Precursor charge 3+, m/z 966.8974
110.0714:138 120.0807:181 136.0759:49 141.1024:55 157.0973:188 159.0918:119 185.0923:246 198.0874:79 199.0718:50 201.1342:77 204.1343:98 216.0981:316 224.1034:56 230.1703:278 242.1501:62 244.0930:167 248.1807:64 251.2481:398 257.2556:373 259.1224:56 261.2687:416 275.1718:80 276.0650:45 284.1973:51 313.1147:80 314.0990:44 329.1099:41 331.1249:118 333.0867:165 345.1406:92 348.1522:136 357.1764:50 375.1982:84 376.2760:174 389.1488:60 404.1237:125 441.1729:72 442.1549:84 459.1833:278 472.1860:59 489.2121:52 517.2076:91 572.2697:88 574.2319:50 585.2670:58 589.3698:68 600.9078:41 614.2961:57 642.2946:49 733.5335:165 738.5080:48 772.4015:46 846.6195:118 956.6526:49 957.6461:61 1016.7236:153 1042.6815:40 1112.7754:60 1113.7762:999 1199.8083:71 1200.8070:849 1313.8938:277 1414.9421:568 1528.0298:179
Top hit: NTDQILGLAGC[Carbamidomethyl]DLLTISPGLLK[TMT6plex]K[TMT6plex] (prob. 99%)
Mods: carbamidomethylation on C11, a TMT 6/10/11-plex tag on K22 and a TMT 6/10/11-plex tag on K23
Matched intensity: 66%
Organism: Mytilus galloprovincialis
Measured neutral mass: 2897.670 Da
Labelled peaks: 376.2760 -> y1 | 733.5335 -> y2 | 846.6195 -> y3 | 1016.7236 -> y5 | 1113.7762 -> y6 | 1200.8070 -> y7 | 600.9078 -> y7^2 | 1313.8938 -> y8 | 1414.9421 -> y9 | 1528.0298 -> y10 | 216.0981 -> b2 | 331.1249 -> b3 | 459.1833 -> b4 | 572.2697 -> b5 | 198.0874 -> b2-H2O | 199.0718 -> b2-NH3 | 313.1147 -> b3-H2O | 314.0990 -> b3-NH3 | 441.1729 -> b4-H2O | 442.1549 -> b4-NH3 | 157.0973 -> internal SP-CO | 185.0923 -> internal SP | 242.1501 -> internal QI | 244.0930 -> internal DQ | 276.0650 -> internal C[Carbamidomethyl]D | 284.1973 -> internal ILG | 333.0867 -> internal GC[Carbamidomethyl]D | 345.1406 -> internal TDQ | 357.1764 -> internal DQI | 389.1488 -> internal C[Carbamidomethyl]DL | 404.1237 -> internal AGC[Carbamidomethyl]D | 738.5080 -> internal PGLLK[TMT6plex] | 230.1703 -> cleaved tag

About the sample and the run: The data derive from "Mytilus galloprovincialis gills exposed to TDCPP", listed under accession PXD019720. Taxonomy: Mytilus galloprovincialis. Sample conditions: run type: fraction series; material: gills; mixed conditions: control, solvent control (acetone) and TDCPP 10 µg/L at 7 and 28 days; extract: high pH reversed-phase peptide fraction; fraction: fraction 7. Protein cleavage by trypsin. The instrument was LTQ Orbitrap Elite.